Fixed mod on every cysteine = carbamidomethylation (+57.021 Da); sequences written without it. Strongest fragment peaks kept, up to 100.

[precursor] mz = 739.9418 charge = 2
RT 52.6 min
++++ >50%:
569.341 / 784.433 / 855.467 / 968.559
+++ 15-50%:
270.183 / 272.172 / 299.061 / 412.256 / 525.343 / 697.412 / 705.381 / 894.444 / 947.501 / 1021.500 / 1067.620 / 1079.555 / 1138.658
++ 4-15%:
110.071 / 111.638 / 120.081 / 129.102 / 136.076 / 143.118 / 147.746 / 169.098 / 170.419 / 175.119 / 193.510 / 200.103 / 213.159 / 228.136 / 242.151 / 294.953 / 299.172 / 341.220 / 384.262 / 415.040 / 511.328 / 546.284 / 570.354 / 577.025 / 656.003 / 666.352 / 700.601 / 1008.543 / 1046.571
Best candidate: GVLAAVLASQPSIPR (confidence 99%)
Theoretical neutral mass: 1477.8617 Da | Precursor error: +5.0 ppm | Intensity explained: 60% | Backbone bonds with an ion: 9 of 14 | Organism: Homo sapiens | Order not fixed by the main ion series: G1-L3, S9-Q10, P11-I13
Annotated peaks: 129.102 (a2), 175.119 (y1), 213.159 (int VL), 242.151 (int AAV), 270.183 (b3), 272.172 (y2), 341.220 (b4), 384.262 (a5), 412.256 (b5), 511.328 (b6), 569.341 (y5), 784.433 (y7), 855.467 (y8), 968.559 (y9), 1067.620 (y10), 1138.658 (y11)

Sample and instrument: The analysed material came from Homo sapiens. Fragment ions were generated by HCD.